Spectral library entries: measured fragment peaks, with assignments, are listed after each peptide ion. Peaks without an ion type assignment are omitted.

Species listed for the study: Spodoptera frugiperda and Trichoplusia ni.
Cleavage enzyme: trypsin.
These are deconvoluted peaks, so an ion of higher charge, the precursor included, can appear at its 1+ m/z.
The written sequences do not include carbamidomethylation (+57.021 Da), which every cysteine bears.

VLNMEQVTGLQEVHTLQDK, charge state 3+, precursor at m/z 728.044
110.071:14.1 <imm H>
129.102:19.8 <y1-H2O>
130.086:13.9 <y1-NH3>
147.113:25.9 <y1>
185.165:100.0 <a2>
213.160:49.7 <b2>
262.139:18.8 <y2>
327.202:40.2 <b3>
375.132:19.1 <int(NME)>
389.148:15.3 <int(MEQ)>
390.198:10.3 <y3>
458.221:19.8 <int(EQVT)>
503.282:14.5 <y4>
604.331:25.2 <y5>
723.374:11.1 <y6-H2O>
741.388:39.6 <y6>
840.457:16.9 <y7>
969.498:19.2 <y8>
1080.535:18.9 <y9-NH3>
1097.556:15.2 <y9>
1267.665:25.2 <y11>
1350.692:13.4 <y12-H2O>
1368.712:56.5 <y12>
1467.778:19.9 <y13>
1577.817:17.3 <y14-H2O>
Assignment confidence: very strong, 99%

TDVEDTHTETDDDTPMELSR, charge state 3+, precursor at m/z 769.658
110.072:23.6 <imm H>
175.119:12.2 <y1>
189.087:18.9 <a2>
201.105:6.4 <int(PM-CO)>
201.124:3.9 <int(LS)>
217.082:43.4 <b2>
229.100:3.6 <int(PM)>
239.114:7.6 <int(TH)>
262.151:6.3 <y2>
316.151:5.1 <b3>
358.143:4.7 <int(PME)>
375.235:10.2 <y3>
504.278:16.0 <y4>
635.318:19.1 <y5>
732.371:100.0 <y6>
833.419:17.5 <y7>
948.446:6.8 <y8>
1010.404:3.2 <b9-H2O>
1028.415:4.4 <b9>
1063.472:6.6 <y9>
1178.493:4.0 <y10>
1279.545:6.3 <y11>
1408.589:5.3 <y12>
1474.548:4.6 <b13>
1509.635:8.7 <y13>
1628.687:3.7 <y14-H2O>
1973.801:4.4 <y17-H2O>
Assignment confidence: very strong, 99%